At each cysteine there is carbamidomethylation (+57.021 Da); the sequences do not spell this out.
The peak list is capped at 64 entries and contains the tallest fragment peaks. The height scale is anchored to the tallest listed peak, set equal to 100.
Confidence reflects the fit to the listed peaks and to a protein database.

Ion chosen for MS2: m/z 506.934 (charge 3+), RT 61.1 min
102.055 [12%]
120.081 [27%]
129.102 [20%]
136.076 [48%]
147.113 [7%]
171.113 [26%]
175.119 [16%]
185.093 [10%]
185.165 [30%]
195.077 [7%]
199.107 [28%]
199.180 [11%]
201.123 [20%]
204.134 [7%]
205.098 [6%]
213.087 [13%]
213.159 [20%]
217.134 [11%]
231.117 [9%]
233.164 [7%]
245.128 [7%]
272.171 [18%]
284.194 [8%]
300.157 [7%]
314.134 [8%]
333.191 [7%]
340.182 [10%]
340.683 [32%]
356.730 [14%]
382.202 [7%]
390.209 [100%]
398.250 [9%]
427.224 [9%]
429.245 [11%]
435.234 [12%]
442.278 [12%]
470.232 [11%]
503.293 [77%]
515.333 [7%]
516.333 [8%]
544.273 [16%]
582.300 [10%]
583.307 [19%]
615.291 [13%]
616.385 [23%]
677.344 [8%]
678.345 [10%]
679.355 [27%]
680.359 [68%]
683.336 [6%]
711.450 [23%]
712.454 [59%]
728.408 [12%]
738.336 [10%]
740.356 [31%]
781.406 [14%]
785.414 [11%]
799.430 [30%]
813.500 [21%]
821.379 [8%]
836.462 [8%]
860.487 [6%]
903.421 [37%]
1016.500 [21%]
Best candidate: SGKPSPEGYLLGASR [confident]
Calculated monoisotopic mass: 1517.7838 Da | Bond coverage: 7 of 14 | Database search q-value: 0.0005 | Measured neutral mass: 1517.780 Da
Assignments: 390.209 is y4, 503.293 is y5, 136.076 is immonium Y, 903.421 is b9, 740.356 is b8, 679.355 is y13-NH3++, 1016.500 is b10, 175.119 is y1, 102.055 is immonium E, 314.134 is int SPE, 284.194 is int LLG, 836.462 is y8, 245.128 is y2-NH3, 333.191 is y3, 683.336 is b7

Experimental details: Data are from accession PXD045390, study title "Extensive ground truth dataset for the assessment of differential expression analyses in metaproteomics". FASP (pure cultures, matrix 1) or S-Trap (matrices 2, 3) lysis and tryptic digestion, C18 desalting; peptides mixed at defined ratios; 1 µg on 75 cm C18 nanoLC, 140 min gradient, Orbitrap Exploris 480 DDA top15. Enzyme used for proteolysis: trypsin. Note that the data were acquired on Orbitrap Exploris 480 with HCD fragmentation.